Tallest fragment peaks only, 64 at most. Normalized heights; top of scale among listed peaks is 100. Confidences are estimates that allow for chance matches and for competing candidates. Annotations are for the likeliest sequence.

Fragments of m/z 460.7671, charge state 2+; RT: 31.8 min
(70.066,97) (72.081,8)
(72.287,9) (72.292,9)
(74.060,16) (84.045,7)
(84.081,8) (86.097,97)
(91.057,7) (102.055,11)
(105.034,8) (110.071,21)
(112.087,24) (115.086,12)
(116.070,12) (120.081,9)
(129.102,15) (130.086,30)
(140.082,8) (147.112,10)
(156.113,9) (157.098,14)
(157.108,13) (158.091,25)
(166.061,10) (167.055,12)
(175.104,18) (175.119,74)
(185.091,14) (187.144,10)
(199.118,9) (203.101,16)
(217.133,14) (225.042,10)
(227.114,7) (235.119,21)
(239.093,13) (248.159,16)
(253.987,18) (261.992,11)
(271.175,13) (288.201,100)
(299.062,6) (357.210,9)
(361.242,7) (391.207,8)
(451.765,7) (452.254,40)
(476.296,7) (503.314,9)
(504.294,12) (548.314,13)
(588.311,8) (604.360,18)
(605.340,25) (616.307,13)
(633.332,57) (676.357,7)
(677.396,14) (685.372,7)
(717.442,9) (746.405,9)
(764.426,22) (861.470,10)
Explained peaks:
  175.119 y1
  288.201 y2
  677.396 y5
  764.426 y6
  391.207 b3
  504.294 b4
  633.332 b5
  157.108 y1-18
  158.091 y1-17
  271.175 y2-17
  227.114 b2-17
  616.307 b5-17
  476.296 a4
  605.340 a5
  451.765 prec-18^2
  452.254 prec-17^2
  84.045 E-18 immonium
  86.097 L/I immonium
  102.055 E immonium
  112.087 R-17 immonium
  120.081 F immonium
Best match: RSFIELR, 99%
Chemical formula: C41H69N13O11 | Calculated monoisotopic mass: 919.5240 Da | Mass error: -4.7 ppm | Matched intensity: 50% | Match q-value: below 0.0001 | Source protein: Uncharacterized protein (NITMOv2_4574, A0A0K2GK18) | Species: Nitrospira moscoviensis | Observed mass: 919.520 Da | Residues the ladder does not order: none

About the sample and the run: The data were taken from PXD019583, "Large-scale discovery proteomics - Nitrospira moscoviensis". Biological source: Nitrospira moscoviensis. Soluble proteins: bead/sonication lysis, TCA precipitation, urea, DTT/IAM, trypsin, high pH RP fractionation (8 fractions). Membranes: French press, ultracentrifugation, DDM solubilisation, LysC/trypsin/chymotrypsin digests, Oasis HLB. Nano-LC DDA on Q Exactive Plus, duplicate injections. Sample conditions: run type: fraction series; strain: M-1; genome: NZ_CP011801.1; material: cells; medium: NOB mineral salts medium with nitrite; setting: membrane bioreactor, steady state; extract: soluble protein fraction, high pH reversed-phase fractionated; fraction: high pH fraction 6. Proteolysis was carried out with trypsin.